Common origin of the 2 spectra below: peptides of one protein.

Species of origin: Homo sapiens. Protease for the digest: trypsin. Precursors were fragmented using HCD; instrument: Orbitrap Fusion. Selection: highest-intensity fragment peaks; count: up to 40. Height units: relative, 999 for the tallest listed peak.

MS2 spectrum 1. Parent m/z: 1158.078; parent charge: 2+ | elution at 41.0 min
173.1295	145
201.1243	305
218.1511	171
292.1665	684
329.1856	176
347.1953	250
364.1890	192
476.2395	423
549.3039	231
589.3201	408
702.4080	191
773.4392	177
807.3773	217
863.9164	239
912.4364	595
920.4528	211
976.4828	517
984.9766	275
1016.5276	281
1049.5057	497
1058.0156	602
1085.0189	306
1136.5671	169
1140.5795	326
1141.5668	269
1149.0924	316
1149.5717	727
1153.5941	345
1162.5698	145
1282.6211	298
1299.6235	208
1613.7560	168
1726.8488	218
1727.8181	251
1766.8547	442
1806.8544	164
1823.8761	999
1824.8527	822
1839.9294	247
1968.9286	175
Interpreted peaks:
m/z 218.15: y2 +AK
m/z 347.20: y3 +E
m/z 476.24: y4 +E
m/z 589.32: y5 +L
m/z 702.41: y6 +L
m/z 773.44: y7 +A
m/z 1016.53: y9 +NE
m/z 1153.59: y10 +H
m/z 1282.62: y11 +E
m/z 1766.85: y15
m/z 1823.88: y16 +G
m/z 912.44: y16 2+
m/z 976.48: y17 2+ +K
m/z 1058.02: y18 2+ +Y
m/z 201.12: b2 +TV
m/z 364.19: b3 +Y
m/z 549.30: b5 +KG
m/z 1162.57: b10
m/z 1299.62: b11 +H
m/z 1613.76: b14 +NEA
m/z 807.38: b14 2+
m/z 1726.85: b15 +L
m/z 863.92: b15 2+
m/z 1839.93: b16 +L
m/z 920.45: b16 2+
m/z 1968.93: b17 +E
m/z 984.98: b17 2+
m/z 1049.51: b18 2+ +E
m/z 1085.02: b19 2+ +A
m/z 329.19: y3-H2O
m/z 1136.57: y10-NH3
m/z 1806.85: y16-NH3
m/z 173.13: a2
m/z 1149.09: precursor-H2O 2+
m/z 1149.57: precursor-NH3 2+
m/z 292.17: int(YK)
Putative IDs:
* TVYKGPNC(cam)IEHNEALLEEAK, high, 99%

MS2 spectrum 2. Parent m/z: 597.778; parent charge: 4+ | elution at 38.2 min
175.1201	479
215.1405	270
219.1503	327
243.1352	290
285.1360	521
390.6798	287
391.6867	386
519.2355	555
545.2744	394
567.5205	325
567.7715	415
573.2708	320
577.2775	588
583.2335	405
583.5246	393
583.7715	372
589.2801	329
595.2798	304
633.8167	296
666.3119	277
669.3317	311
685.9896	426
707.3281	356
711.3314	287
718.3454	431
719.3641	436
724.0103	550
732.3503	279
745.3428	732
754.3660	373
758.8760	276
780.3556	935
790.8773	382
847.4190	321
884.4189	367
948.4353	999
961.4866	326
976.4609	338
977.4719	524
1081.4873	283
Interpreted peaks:
m/z 175.12: y1 +R
m/z 583.23: y4 +M(ox)M(ox)N
m/z 711.33: y5 +K
m/z 391.69: y6 2+ +A
m/z 577.28: y9 2+ +LEE
m/z 633.82: y10 2+ +L
m/z 669.33: y11 2+ +A
m/z 790.88: y13 2+ +NE
m/z 573.27: y14 3+ +H
m/z 707.33: y17 3+ +C(cam)IE
m/z 745.34: y18 3+ +N
m/z 583.52: y19 4+ +P
m/z 519.24: y4-CH4SO
m/z 847.42: y7-CH4SO
m/z 976.46: y8-CH4SO
m/z 545.27: y9-CH4SO 2+
m/z 758.88: y13-CH4SO 2+
m/z 666.31: b12-NH3 2+
m/z 583.77: y19 4+ iso1
Putative IDs:
* GPNC(cam)IEHNEALLEEAKM(ox)M(ox)NR, high, 99%

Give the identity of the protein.
Receptor-interacting serine/threonine-protein kinase 1 (RIPK1, Q13546).

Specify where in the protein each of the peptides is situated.
TVYKGPNCIEHNEALLEEAK (46-65), GPNCIEHNEALLEEAKMMNR (50-69).

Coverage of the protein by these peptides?
24 out of 671 residues (4%).